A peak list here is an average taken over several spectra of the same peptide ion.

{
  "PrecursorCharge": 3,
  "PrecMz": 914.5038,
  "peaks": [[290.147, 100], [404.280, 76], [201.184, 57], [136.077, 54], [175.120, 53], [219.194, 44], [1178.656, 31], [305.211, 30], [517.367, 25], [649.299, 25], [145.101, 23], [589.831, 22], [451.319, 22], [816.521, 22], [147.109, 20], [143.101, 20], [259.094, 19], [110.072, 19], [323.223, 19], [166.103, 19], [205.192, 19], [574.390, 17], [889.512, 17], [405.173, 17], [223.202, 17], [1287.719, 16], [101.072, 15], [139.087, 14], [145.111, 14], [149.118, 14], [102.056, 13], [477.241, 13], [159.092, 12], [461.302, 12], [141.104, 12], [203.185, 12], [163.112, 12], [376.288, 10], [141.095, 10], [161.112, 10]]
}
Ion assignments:
y2: 290.147
b1: 404.280
Y immonium: 136.077
y1: 175.120
y7: 1178.656
tag ion: 305.211
b2: 517.367
y5: 649.299
y7(2+): 589.831
b5: 816.521
b3: 574.390
PK[iTRAQ8plex]PFN[Deamidated] internal: 889.512
y3: 405.173
b10: 1287.719
E immonium: 102.056
a1: 376.288
Suggested sequence: [iTRAQ8plex]-VLGLELGADDYLPK[iTRAQ8plex]PFN[Deamidated]DR, probability 0.99
Modifications: an iTRAQ 8-plex tag on the N-terminus, an iTRAQ 8-plex tag on K14 and deamidation on N17
Elemental formula: C111[13C]14H197N29[15N]2O37
Cleavages seen: 10 of 18
Protein's organism: Escherichia coli
Order taken from the database: L4-E5, L6-D10, Y11-L12, P13-K14, P15-F16

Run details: Sampled organism(s): Escherichia coli. How were the ions fragmented? By HCD.